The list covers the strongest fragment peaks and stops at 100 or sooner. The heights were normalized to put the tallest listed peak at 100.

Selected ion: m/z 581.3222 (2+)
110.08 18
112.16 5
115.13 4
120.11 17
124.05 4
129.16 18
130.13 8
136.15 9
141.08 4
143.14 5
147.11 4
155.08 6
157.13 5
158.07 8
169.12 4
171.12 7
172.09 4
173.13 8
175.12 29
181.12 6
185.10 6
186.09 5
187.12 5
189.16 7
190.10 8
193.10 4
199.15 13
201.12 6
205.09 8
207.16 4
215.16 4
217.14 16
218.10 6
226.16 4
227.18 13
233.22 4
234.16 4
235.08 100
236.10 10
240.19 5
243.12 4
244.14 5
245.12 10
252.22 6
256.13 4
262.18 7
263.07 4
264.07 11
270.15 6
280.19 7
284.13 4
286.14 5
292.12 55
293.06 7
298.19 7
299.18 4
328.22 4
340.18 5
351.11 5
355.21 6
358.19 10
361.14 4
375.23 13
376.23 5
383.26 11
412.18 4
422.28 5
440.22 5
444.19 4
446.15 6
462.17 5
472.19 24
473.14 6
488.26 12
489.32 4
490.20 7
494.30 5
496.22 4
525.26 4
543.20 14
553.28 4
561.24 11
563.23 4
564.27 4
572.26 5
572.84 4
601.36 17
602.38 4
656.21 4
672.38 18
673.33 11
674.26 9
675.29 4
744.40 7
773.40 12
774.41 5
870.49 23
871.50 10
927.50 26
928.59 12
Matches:
- HN[Ammonia-loss]GPTALILSR (75%)
- another sequence or form (25%)
Precursor neutral mass: 1160.630 Da
Peaks accounted for: 175.12 = y1; 262.18 = y2; 375.23 = y3; 488.26 = y4; 601.36 = y5; 672.38 = y6; 773.40 = y7; 870.49 = y8; 927.50 = y9; 235.08 = b2; 292.12 = b3; 490.20 = b5; 561.24 = b6; 158.07 = y1-NH3; 244.14 = y2-H2O; 245.12 = y2-NH3; 358.19 = y3-NH3; 217.14 = b2-H2O; 472.19 = b5-H2O; 543.20 = b6-H2O; 656.21 = b7-H2O; 264.07 = a3; 361.14 = a4; 489.32 = y4 iso1; 602.38 = y5 iso1; 774.41 = y7 iso1; 871.50 = y8 iso1; 928.59 = y9 iso1

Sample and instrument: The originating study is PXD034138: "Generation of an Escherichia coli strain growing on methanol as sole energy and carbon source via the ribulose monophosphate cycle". Species: Escherichia coli. Protease used: trypsin. What were the spectra measured on? Orbitrap Fusion Lumos. MS2 resolution: low (0.5 m/z tolerance).